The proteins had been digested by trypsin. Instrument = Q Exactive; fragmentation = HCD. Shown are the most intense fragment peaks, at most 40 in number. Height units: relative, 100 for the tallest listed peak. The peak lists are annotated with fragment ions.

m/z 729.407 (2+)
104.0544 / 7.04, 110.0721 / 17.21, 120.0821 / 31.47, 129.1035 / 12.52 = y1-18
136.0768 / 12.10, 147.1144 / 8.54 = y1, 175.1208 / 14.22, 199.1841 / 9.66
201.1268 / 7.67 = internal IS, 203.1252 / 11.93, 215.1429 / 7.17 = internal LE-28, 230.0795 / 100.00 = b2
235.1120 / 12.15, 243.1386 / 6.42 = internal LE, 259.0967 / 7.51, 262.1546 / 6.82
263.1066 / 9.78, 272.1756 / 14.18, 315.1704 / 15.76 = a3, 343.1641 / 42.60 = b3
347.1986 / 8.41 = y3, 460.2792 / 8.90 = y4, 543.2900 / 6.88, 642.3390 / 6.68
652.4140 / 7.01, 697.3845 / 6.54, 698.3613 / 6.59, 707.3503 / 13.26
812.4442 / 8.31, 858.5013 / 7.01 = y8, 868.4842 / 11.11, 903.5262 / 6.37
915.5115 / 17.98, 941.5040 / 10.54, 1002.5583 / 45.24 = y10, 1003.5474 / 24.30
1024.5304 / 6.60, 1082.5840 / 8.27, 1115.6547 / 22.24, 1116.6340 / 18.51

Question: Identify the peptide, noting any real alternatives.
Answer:
1) DNIISGGLEVLAEK, 99%

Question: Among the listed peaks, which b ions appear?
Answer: b2 and b3.

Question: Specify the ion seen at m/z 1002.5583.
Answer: The ion at m/z 1002.5583 is y10, corresponding to the last 10 residues (SGGLEVLAEK), charge 1+.